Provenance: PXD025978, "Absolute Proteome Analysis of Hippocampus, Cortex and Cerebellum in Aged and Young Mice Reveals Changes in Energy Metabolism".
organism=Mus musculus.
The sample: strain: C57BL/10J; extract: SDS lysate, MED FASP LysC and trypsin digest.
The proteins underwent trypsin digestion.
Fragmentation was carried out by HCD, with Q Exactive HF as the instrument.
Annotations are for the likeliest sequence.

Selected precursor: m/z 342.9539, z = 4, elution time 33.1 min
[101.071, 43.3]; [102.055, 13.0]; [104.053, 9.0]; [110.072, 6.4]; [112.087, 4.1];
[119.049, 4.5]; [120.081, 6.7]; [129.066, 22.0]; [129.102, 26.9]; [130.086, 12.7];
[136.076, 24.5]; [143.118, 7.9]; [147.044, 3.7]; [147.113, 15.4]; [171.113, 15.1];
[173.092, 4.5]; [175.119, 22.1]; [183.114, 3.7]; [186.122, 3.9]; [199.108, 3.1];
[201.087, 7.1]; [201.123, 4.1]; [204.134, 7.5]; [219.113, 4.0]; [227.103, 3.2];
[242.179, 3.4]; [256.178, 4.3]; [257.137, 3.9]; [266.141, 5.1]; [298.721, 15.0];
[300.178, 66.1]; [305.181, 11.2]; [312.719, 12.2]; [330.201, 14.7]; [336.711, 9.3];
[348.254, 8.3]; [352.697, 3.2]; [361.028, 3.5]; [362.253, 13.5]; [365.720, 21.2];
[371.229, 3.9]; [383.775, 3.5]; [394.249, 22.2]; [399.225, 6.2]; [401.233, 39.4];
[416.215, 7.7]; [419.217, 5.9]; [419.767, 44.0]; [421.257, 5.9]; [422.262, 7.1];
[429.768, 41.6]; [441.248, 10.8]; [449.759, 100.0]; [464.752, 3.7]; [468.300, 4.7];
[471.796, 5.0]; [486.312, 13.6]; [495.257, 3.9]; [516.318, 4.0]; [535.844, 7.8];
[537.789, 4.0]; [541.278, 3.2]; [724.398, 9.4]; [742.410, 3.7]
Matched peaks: b7(2+) at 419.767 | y1-18 at 129.102 | y1 at 147.113 | b6(2+) at 362.253 | immonium E at 102.055 | y1-17 at 130.086 | b5(2+) at 312.719 | y3 at 305.181 | y4-18 at 416.215 | y2 at 204.134 | y5(2+) at 266.141 | b4(2+) at 256.178 | immonium R-17 at 112.087 | y2-18 at 186.122 | y5-18(2+) at 257.137
Matches:
  RRVVIVDPETGK (prob. 99%)
Modified residues: none
Bond coverage: 7 of 11
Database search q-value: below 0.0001
Protein match: Plectin (Plec, Q9QXS1)
Protein positions: 4283-4294
Observed mass: 1367.786 Da
Order not fixed by the main ion series: R1-V4, P8-E9